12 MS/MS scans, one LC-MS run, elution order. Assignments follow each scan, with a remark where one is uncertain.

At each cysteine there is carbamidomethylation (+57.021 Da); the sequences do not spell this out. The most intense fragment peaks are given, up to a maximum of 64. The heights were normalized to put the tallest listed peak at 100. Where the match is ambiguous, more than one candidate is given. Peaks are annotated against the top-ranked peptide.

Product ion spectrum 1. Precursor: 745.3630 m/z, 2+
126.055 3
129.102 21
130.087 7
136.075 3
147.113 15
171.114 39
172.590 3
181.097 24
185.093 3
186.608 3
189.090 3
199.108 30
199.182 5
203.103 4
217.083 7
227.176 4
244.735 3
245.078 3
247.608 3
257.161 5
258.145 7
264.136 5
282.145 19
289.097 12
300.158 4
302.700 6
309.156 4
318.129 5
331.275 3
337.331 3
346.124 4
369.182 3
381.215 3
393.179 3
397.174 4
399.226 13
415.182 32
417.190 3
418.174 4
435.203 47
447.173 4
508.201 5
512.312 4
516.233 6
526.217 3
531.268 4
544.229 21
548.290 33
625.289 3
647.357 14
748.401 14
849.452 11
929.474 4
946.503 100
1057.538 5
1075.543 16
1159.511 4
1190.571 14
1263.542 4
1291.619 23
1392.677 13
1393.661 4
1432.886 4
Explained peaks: {"147.11": "y1 +K", "435.20": "y3 +CQ", "548.29": "y4 +I", "647.36": "y5 +V", "748.40": "y6 +T", "849.45": "y7 +T", "946.50": "y8 +P", "1075.54": "y9 +E", "1190.57": "y10 +D", "1291.62": "y11 +T", "1392.68": "y12 +T", "199.11": "b2 +PT", "300.16": "b3 +T", "415.18": "b4 +D", "544.23": "b5 +E", "129.10": "y1-H2O", "130.09": "y1-NH3", "257.16": "y2-H2O", "258.15": "y2-NH3", "417.19": "y3-H2O", "418.17": "y3-NH3", "531.27": "y4-NH3", "929.47": "y8-NH3", "1057.54": "y9-H2O", "181.10": "b2-H2O", "282.15": "b3-H2O", "397.17": "b4-H2O", "526.22": "b5-H2O", "171.11": "a2", "516.23": "a5", "185.09": "int. TT-H2O", "203.10": "int. TT", "217.08": "int. TD", "245.08": "int. DE", "289.10": "int. CQ", "318.13": "int. TTD", "346.12": "int. TDE", "399.23": "int. PTTV", "447.17": "int. TTDE", "512.31": "int. PTTVI"}
First choice: PTTDEPTTVICQK
Reliability: 0.99
Mods: only the fixed ones
Precursor neutral mass: 1488.711 Da
Order taken from the database: C11-Q12

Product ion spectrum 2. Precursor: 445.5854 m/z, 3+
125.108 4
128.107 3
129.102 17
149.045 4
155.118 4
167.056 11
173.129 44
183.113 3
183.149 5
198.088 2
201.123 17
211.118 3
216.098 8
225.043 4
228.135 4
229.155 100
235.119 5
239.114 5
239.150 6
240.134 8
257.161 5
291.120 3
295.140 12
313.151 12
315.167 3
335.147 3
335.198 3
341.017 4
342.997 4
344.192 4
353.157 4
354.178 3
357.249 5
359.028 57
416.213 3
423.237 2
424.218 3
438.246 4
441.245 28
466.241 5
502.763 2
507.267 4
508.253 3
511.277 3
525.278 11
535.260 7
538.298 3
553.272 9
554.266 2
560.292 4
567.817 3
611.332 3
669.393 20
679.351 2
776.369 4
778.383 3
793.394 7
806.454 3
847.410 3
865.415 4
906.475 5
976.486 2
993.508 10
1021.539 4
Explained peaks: {"229.16": "y2 +PL", "357.25": "y3 +K", "669.39": "y6 +PSQ", "335.20": "y6^2", "806.45": "y7 +H", "1021.54": "y9 +NT", "511.28": "y9^2", "567.82": "y10^2 +I", "611.33": "y11^2 +S", "201.12": "b2 +LS", "502.76": "y9-NH3^2", "183.11": "b2-H2O", "173.13": "a2", "295.14": "int. PSQ-H2O", "313.15": "int. PSQ", "315.17": "int. SIN", "335.15": "int. NTH-H2O", "344.19": "int. SQK", "353.16": "int. NTH", "416.21": "int. SINT", "441.25": "int. PSQK", "466.24": "int. INTH", "538.30": "int. PSQKP"}
First choice: LSINTHPSQKPL
Reliability: 0.99
Mods: none
Precursor neutral mass: 1333.734 Da
Specificity: one end was not made by the enzyme
Order taken from the database: N4-T5, P7-Q9, P11-L12

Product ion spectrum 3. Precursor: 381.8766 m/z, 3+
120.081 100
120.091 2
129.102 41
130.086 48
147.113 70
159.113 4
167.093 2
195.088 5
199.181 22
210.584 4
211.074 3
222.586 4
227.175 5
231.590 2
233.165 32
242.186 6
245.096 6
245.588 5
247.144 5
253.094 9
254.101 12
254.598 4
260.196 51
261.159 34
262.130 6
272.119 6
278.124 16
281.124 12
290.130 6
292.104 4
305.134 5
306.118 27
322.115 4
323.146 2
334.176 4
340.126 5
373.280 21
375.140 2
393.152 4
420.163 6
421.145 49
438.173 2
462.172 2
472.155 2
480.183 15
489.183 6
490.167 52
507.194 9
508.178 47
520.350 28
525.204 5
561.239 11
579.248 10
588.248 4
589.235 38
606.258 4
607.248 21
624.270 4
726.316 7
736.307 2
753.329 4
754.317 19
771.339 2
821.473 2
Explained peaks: {"147.11": "y1 +K", "260.20": "y2 +I", "373.28": "y3 +L", "520.35": "y4 +F", "821.47": "y7 +N(deam)SV", "323.15": "b3 +QGH", "438.17": "b4 +N(deam)", "525.20": "b5 +S", "624.27": "b6 +V", "771.34": "b7 +F", "129.10": "y1-H2O", "130.09": "y1-NH3", "242.19": "y2-H2O", "305.13": "b3-H2O", "306.12": "b3-NH3", "420.16": "b4-H2O", "421.15": "b4-NH3", "210.58": "b4-H2O^2", "211.07": "b4-NH3^2", "507.19": "b5-H2O", "508.18": "b5-NH3", "254.10": "b5-H2O^2", "606.26": "b6-H2O", "607.25": "b6-NH3", "753.33": "b7-H2O", "754.32": "b7-NH3", "167.09": "int. GH-CO", "195.09": "int. GH", "199.18": "int. LI-CO", "227.18": "int. LI", "233.17": "int. FL-CO", "247.14": "int. VF", "253.09": "int. HN(deam)", "261.16": "int. FL", "322.12": "int. HN(deam)S-H2O", "334.18": "int. SVF", "340.13": "int. HN(deam)S", "120.08": "immonium F"}
First choice: QGHN(deam)SVFLIK
Reliability: 0.99
Mods: deamidation on N4
Precursor neutral mass: 1142.608 Da
Order taken from the database: Q1-H3

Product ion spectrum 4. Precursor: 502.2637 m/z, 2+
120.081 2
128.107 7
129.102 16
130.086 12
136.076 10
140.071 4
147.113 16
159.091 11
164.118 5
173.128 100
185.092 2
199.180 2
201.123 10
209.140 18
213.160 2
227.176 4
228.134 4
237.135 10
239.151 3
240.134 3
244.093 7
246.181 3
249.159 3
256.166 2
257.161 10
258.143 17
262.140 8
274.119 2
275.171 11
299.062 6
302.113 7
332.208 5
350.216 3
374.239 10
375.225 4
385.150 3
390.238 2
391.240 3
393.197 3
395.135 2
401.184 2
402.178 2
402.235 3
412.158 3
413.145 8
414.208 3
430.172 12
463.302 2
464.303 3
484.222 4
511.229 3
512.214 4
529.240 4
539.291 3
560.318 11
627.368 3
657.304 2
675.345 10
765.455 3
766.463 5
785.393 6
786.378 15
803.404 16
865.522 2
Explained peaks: {"147.11": "y1 +K", "275.17": "y2 +Q", "374.24": "y3 +V", "560.32": "y4 +W", "675.35": "y5 +D", "803.40": "y6 +Q", "201.12": "b2 +SI", "129.10": "y1-H2O", "130.09": "y1-NH3", "257.16": "y2-H2O", "258.14": "y2-NH3", "785.39": "y6-H2O", "786.38": "y6-NH3", "393.20": "y6-H2O^2", "173.13": "a2", "228.13": "int. VQ", "244.09": "int. QD", "274.12": "int. DW-CO", "302.11": "int. DW", "401.18": "int. DWV", "430.17": "int. QDW", "529.24": "int. QDWV", "159.09": "immonium W"}
First choice: SIQDWVQK
Reliability: 0.99
Mods: none
Precursor neutral mass: 1002.513 Da
Specificity: one end was not made by the enzyme
Order taken from the database: S1-I2

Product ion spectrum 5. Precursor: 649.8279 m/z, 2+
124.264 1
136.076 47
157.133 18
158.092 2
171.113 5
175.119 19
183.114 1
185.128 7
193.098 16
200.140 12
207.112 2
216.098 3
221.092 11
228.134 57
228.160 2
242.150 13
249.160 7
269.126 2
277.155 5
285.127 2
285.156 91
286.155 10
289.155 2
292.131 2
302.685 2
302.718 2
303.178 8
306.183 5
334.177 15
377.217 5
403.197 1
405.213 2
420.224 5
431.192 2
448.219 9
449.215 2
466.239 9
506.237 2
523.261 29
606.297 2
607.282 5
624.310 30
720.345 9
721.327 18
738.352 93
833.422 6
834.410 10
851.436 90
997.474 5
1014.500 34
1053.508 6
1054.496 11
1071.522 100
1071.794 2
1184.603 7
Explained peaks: {"175.12": "y1 +R", "303.18": "y2 +Q", "466.24": "y3 +Y", "523.26": "y4 +G", "624.31": "y5 +T", "738.35": "y6 +N", "851.44": "y7 +L", "1014.50": "y8 +Y", "1071.52": "y9 +G", "1184.60": "y10 +I", "228.13": "b2 +(carb)-AI", "285.16": "b3 +G", "448.22": "b4 +Y", "833.42": "b8", "158.09": "y1-NH3", "449.22": "y3-NH3", "506.24": "y4-NH3", "606.30": "y5-H2O", "607.28": "y5-NH3", "720.35": "y6-H2O", "721.33": "y6-NH3", "834.41": "y7-NH3", "997.47": "y8-NH3", "1053.51": "y9-H2O", "1054.50": "y9-NH3", "200.14": "a2", "420.22": "a4", "171.11": "int. IG", "193.10": "int. GY-CO", "216.10": "int. NT", "221.09": "int. GY", "249.16": "int. YL-CO", "277.16": "int. YL", "292.13": "int. YQ", "334.18": "int. IGY", "136.08": "immonium Y"}
First choice: (carb)-AIGYLNTGYQR
Reliability: 0.85
Mods: carbamylation on the N-terminus
Precursor neutral mass: 1297.641 Da
Order taken from the database: none

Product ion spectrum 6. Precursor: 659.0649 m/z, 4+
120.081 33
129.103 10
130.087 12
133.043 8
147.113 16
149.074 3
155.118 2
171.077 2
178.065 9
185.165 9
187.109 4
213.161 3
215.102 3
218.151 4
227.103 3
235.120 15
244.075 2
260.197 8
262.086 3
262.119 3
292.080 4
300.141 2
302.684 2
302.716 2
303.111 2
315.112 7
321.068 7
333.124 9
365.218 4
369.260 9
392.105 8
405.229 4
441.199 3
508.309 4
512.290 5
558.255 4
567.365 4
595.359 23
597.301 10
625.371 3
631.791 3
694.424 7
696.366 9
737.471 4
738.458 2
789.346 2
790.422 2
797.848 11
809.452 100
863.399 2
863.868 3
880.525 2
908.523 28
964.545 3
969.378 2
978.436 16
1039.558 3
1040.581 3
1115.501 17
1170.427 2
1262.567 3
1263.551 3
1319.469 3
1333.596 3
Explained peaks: {"147.11": "y1 +K", "260.20": "y2 +L", "508.31": "y4 +TF", "863.40": "y7 +N(-nh3)EE", "978.44": "y8 +D", "1115.50": "y9 +H", "558.26": "y9^2", "1262.57": "y10 +F", "631.79": "y10^2", "1333.60": "y11 +A", "797.85": "y13^2 +CT", "213.16": "b2 +LV", "369.26": "b3 +R", "595.36": "b5 +PE", "694.42": "b6 +V", "809.45": "b7 +D", "405.23": "b7^2", "908.52": "b8 +V", "1039.56": "b9 +M", "129.10": "y1-H2O", "130.09": "y1-NH3", "789.35": "y13-NH3^2", "185.17": "a2", "567.37": "a5", "880.53": "a8", "187.11": "int. VD-CO", "215.10": "int. VD", "227.10": "int. PE", "244.08": "int. CT-H2O", "262.09": "int. CT", "292.08": "int. MC", "315.11": "int. CTA-H2O", "333.12": "int. CTA", "441.20": "int. PEVD", "120.08": "immonium F", "133.04": "immonium C(cam)"}
First choice: LVRPEVDVMCTAFHDN(-nh3)EETFLK
Reliability: 0.70
Precursor neutral mass: 2632.230 Da

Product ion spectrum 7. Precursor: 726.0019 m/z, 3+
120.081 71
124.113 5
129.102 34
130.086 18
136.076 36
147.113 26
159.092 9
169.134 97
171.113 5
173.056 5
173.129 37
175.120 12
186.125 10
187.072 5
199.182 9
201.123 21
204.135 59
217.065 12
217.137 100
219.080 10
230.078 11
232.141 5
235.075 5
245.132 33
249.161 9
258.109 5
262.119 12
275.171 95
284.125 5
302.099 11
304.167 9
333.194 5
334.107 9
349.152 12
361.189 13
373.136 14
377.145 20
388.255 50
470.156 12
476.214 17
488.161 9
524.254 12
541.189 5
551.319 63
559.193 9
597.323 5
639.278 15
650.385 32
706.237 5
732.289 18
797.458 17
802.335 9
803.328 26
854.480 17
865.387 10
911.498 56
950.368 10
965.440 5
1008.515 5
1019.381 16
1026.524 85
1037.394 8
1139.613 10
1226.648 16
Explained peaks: {"147.11": "y1 +K", "204.14": "y2 +G", "275.17": "y3 +A", "388.26": "y4 +I", "551.32": "y5 +Y", "650.39": "y6 +V", "797.46": "y7 +F", "854.48": "y8 +G", "911.50": "y9 +G", "1026.52": "y10 +D", "1139.61": "y11 +L", "1226.65": "y12 +S", "245.13": "b2 +IM", "732.29": "b7", "803.33": "b8 +A", "950.37": "b9 +M(ox)", "1037.39": "b10 +S", "129.10": "y1-H2O", "130.09": "y1-NH3", "186.13": "y2-H2O", "1008.52": "y10-H2O", "1019.38": "b10-H2O", "217.14": "a2", "173.06": "int. N(deam)G", "173.13": "int. SL-CO", "187.07": "int. GE", "201.12": "int. SL", "217.07": "int. M(ox)S-H2O", "219.08": "int. AM(ox)", "230.08": "int. DGG", "235.08": "int. M(ox)S", "258.11": "int. GEA", "262.12": "int. GGF", "302.10": "int. N(deam)GE", "304.17": "int. GFV", "334.11": "int. DAM(ox)", "361.19": "int. GGFV", "373.14": "int. N(deam)GEA", "377.15": "int. DGGF", "120.08": "immonium F", "136.08": "immonium Y"}
First choice: IMN(deam)GEADAM(ox)SLDGGFVYIAGK
Reliability: 0.90
Mods: deamidation on N3 and oxidation on M9
Precursor neutral mass: 2174.984 Da
Order taken from the database: I1-M2, N3-D7

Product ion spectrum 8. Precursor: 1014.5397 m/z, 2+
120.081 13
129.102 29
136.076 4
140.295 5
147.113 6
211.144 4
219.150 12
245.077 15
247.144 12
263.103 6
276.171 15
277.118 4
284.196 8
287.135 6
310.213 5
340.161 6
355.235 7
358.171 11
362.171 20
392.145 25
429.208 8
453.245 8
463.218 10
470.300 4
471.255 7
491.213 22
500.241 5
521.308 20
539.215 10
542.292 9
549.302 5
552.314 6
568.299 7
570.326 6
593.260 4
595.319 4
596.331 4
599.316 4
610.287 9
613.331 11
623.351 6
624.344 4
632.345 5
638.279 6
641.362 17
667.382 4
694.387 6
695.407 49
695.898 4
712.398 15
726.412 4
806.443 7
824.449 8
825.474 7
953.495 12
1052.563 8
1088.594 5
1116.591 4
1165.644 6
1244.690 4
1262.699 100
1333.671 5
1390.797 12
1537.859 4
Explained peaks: {"147.11": "y1 +K", "470.30": "y4 +N(-nh3)LI", "695.41": "y6 +PQ", "824.45": "y7 +E", "953.50": "y8 +E", "1052.56": "y9 +V", "1165.64": "y10 +L", "1262.70": "y11 +P", "1390.80": "y12 +K", "695.90": "y12^2", "1537.86": "y13 +F", "247.14": "b2 +VF", "362.17": "b3 +D", "491.21": "b4 +E", "638.28": "b5 +F", "1333.67": "b11", "129.10": "y1-H2O", "806.44": "y7-H2O", "1244.69": "y11-H2O", "219.15": "a2", "463.22": "a4", "610.29": "a5", "211.14": "int. PL", "245.08": "int. DE", "263.10": "int. FD", "276.17": "int. FK", "277.12": "int. EF", "310.21": "int. PLV", "392.15": "int. FDE", "539.22": "int. FDEF", "549.30": "int. PQN(-nh3)LI", "568.30": "int. PLVEE", "120.08": "immonium F"}
First choice: VFDEFKPLVEEPQN(-nh3)LIK
Reliability: 0.60
Other possibilities: VFDEFKPLVEEPQ(-nh3)NLIK - 0.10
The site of the modification is ambiguous.
Precursor neutral mass: 2027.065 Da

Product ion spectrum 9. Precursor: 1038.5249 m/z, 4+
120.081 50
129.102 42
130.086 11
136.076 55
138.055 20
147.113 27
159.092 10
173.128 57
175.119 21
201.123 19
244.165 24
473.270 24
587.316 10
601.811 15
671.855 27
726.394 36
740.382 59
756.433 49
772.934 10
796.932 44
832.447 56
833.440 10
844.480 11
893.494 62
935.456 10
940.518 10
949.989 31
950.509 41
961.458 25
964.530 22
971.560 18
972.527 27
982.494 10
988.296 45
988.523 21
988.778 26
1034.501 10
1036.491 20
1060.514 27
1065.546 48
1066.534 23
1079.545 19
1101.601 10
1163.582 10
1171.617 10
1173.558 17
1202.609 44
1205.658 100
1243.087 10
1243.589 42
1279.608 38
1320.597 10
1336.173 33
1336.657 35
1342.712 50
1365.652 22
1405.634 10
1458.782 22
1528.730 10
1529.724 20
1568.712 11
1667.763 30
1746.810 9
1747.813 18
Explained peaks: {"175.12": "y1 +R", "756.43": "y7", "893.49": "y8 +H", "1065.55": "y10 +GD", "1202.61": "y11 +H", "601.81": "y11^2", "1365.65": "y12 +Y", "1528.73": "y13 +Y", "1746.81": "y15 +AF", "1279.61": "y22^2", "1336.17": "y23^2 +L", "982.49": "y25^3 +HH", "844.48": "b8", "1205.66": "b11 +FVD", "1342.71": "b12 +H", "671.86": "b12^2", "740.38": "b13^2 +H", "796.93": "b14^2 +L", "832.45": "b15^2 +A", "1079.55": "b19^2", "173.13": "int. SL-CO", "201.12": "int. SL", "120.08": "immonium F", "136.08": "immonium Y", "1529.72": "y13 13C", "1747.81": "y15 13C"}
First choice: RTLTSVSVFVDHHLAPSFYFVAFYYHGDHPVANSLR selected as M+1
Reliability: 0.90
Mods: none
Precursor neutral mass: 4150.070 Da (M+1 peak)
Order taken from the database: R1-V8, F9-D11, P16-Y19, F20-V21, A22-F23, G27-D28, P30-L35

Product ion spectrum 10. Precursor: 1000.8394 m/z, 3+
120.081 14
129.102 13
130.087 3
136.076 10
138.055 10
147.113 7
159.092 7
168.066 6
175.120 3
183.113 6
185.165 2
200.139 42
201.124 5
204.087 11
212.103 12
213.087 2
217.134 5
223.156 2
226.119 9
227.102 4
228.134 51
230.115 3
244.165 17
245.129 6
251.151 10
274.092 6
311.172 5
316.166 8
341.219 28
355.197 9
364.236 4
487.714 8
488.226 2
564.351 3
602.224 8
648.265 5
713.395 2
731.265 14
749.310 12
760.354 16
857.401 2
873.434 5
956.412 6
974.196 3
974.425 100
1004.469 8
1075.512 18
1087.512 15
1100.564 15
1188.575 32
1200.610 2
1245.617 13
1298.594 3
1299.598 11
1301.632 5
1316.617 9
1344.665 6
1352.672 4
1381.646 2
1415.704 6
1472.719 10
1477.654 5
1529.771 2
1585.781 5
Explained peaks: {"147.11": "y1 +K", "244.17": "y2 +P", "488.23": "y4 +DE", "648.27": "y5 +C", "749.31": "y6 +T", "974.43": "y8 +PQ", "487.71": "y8^2", "1087.51": "y9 +L", "1188.58": "y10 +T", "1316.62": "y11 +Q", "1472.72": "y13 +GV", "1585.78": "y14 +L", "228.13": "b2 +NI", "341.22": "b3 +L", "1100.56": "b9", "1344.67": "b11 +PF", "1415.70": "b12 +A", "129.10": "y1-H2O", "130.09": "y1-NH3", "355.20": "y3-H2O", "956.41": "y8-H2O", "1298.59": "y11-H2O", "1299.60": "y11-NH3", "200.14": "a2", "212.10": "int. QT-H2O", "217.13": "int. FP-CO", "226.12": "int. PQ", "227.10": "int. PE", "230.12": "int. QT", "245.13": "int. FP", "316.17": "int. PFA", "602.22": "int. PQTCD", "731.27": "int. PQTCDE", "760.35": "int. PEKEEF", "120.08": "immonium F"}
First choice: NILPEKEEFPFALGVQTLPQTCDEPK
Reliability: 0.99
Mods: only the fixed ones
Precursor neutral mass: 2999.496 Da
Specificity: one end was not made by the enzyme
Order taken from the database: N1-I2, P4-F9, P10-F11, G14-V15, P19-Q20, D23-E24

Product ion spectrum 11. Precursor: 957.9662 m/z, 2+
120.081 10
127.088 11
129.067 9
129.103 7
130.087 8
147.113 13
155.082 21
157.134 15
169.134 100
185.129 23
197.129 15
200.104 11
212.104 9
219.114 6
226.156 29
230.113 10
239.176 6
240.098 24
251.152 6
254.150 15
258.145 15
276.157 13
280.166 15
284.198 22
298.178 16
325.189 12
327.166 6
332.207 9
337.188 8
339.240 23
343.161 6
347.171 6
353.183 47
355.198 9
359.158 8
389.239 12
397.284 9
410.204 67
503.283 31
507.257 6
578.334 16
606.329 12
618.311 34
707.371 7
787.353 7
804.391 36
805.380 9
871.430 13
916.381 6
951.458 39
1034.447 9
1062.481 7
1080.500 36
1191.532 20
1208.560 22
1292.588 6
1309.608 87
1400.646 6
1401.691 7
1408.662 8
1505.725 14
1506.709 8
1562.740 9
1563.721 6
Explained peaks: {"147.11": "y1 +K", "276.16": "y2 +E", "389.24": "y3 +L", "503.28": "y4 +N", "618.31": "y5 +D", "804.39": "y6 +W", "951.46": "y7 +F", "1080.50": "y8 +E", "1208.56": "y9 +Q", "1309.61": "y10 +T", "1505.73": "y12 +PV", "1562.74": "y13 +G", "240.10": "b2 +(pyro)-EQ", "353.18": "b3 +L", "410.20": "b4 +G", "507.26": "b5 +P", "606.33": "b6 +V", "707.37": "b7 +T", "129.10": "y1-H2O", "130.09": "y1-NH3", "258.15": "y2-H2O", "1191.53": "y9-NH3", "1292.59": "y10-NH3", "212.10": "a2", "325.19": "a3", "578.33": "a6", "127.09": "int. GP-CO", "155.08": "int. GP", "169.13": "int. PV-CO", "197.13": "int. PV", "230.11": "int. TQ", "254.15": "int. GPV", "280.17": "int. PVT-H2O", "298.18": "int. PVT", "343.16": "int. DNL", "355.20": "int. GPVT", "359.16": "int. TQE", "120.08": "immonium F"}
First choice: (pyro)-EQLGPVTQEFWDNLEK
Reliability: 0.75
Precursor neutral mass: 1913.918 Da

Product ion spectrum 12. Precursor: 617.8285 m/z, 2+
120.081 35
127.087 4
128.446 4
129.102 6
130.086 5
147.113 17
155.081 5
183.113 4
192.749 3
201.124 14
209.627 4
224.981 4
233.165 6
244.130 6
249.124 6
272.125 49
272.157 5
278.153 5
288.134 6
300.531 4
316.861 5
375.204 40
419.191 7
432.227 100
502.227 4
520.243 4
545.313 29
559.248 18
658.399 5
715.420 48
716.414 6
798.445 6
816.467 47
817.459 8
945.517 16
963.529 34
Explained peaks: {"147.11": "y1 +K", "278.15": "y2 +M", "375.20": "y3 +P", "432.23": "y4 +G", "545.31": "y5 +I", "658.40": "y6 +L", "715.42": "y7 +G", "816.47": "y8 +T", "963.53": "y9 +F", "272.13": "b2 +(carb)-DI", "419.19": "b3 +F", "520.24": "b4 +T", "129.10": "y1-H2O", "130.09": "y1-NH3", "798.45": "y8-H2O", "945.52": "y9-H2O", "502.23": "b4-H2O", "559.25": "b5-H2O", "244.13": "a2", "127.09": "int. GP-CO", "155.08": "int. GP", "249.12": "int. FT", "120.08": "immonium F"}
First choice: (carb)-DIFTGLIGPMK
Reliability: 0.85
Mods: carbamylation on the N-terminus
Precursor neutral mass: 1233.642 Da
Order taken from the database: D1-I2

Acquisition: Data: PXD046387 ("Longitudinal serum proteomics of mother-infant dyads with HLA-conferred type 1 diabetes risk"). Source organism: Homo sapiens. Experimental condition: material: serum; clinical group: HLA-conferred type 1 diabetes risk. enzyme=trypsin. Setup: Q Exactive HF, HCD.